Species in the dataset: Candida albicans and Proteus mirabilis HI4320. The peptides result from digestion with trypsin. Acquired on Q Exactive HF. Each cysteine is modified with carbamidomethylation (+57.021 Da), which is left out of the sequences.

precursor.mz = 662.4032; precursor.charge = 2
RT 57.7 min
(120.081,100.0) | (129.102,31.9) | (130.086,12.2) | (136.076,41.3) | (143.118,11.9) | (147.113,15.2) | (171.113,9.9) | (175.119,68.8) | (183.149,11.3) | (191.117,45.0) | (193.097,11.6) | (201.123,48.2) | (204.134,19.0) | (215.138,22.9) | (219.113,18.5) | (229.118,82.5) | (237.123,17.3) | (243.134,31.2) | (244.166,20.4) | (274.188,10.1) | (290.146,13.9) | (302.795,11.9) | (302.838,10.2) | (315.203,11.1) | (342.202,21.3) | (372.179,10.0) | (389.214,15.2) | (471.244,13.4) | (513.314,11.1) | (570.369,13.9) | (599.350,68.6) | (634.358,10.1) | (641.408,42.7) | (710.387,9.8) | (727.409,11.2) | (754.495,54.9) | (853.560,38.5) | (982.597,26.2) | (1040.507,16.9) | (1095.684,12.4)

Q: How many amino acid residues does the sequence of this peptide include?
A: The peptide has 12 residues.

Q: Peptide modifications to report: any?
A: Negative.

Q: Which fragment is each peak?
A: {"y1 +K": 147.113, "y3 +PA": 315.203, "y5 +VR": 570.369, "y6 +A": 641.408, "y7 +I": 754.495, "y8 +V": 853.560, "y9 +E": 982.597, "y10 +I": 1095.684, "b2 +VE": 229.118, "b3 +I": 342.202, "b4 +E": 471.244, "y1-H2O": 129.102, "y1-NH3": 130.086, "a2": 201.123, "int(EIE)": 372.179}

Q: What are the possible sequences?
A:
  VEIEVIAVRPAK, 99%

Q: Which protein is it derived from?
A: Endoribonuclease (PMI2833, B4EZ73, Proteus mirabilis), residues 154 to 165.

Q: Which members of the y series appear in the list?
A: y1, y3, y5, y6, y7, y8, y9 and y10.

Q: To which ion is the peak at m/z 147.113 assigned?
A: m/z 147.113 is y1: the last residue (K), charge 1+.